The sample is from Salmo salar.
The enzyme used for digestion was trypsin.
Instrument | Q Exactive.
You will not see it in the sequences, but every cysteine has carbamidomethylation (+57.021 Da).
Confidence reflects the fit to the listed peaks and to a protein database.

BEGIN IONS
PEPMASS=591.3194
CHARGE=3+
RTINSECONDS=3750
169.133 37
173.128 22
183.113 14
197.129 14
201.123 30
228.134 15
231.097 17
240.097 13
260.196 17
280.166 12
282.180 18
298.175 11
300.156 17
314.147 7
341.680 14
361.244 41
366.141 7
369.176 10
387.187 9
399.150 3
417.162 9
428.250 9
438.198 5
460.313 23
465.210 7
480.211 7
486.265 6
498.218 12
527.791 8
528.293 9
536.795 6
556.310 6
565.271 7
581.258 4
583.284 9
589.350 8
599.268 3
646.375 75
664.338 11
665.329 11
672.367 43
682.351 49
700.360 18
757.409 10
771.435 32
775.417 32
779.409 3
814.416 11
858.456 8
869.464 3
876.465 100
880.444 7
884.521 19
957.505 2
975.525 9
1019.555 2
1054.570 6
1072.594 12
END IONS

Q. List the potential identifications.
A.
#1 VTVQQGSPVTEGEVTLK (almost certain)

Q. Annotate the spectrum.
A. {"876.465": "y8", "646.375": "y6", "682.351": "b7-H2O", "672.367": "a7", "361.244": "y3", "169.133": "int PV-CO", "775.417": "y7", "201.123": "b2", "460.313": "y4", "173.128": "a2", "282.180": "b3-H2O", "700.360": "b7", "231.097": "int TE", "260.196": "y2", "228.134": "int VQ", "183.113": "b2-H2O", "197.129": "int PV", "280.166": "int PVT-H2O", "1072.594": "y10", "664.338": "y13-NH3^2", "298.175": "int PVT", "757.409": "y7-H2O", "417.162": "int TEGE", "387.187": "int VTEG", "428.250": "b4", "975.525": "y9", "528.293": "y10-H2O^2 iso1", "527.791": "y10-H2O^2", "858.456": "y8-H2O", "589.350": "y5", "314.147": "int QQG", "1054.570": "y10-H2O", "556.310": "b5", "536.795": "y10^2", "779.409": "b8-H2O"}

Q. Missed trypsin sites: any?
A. None were missed.

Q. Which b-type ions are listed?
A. b2, b4, b5 and b7.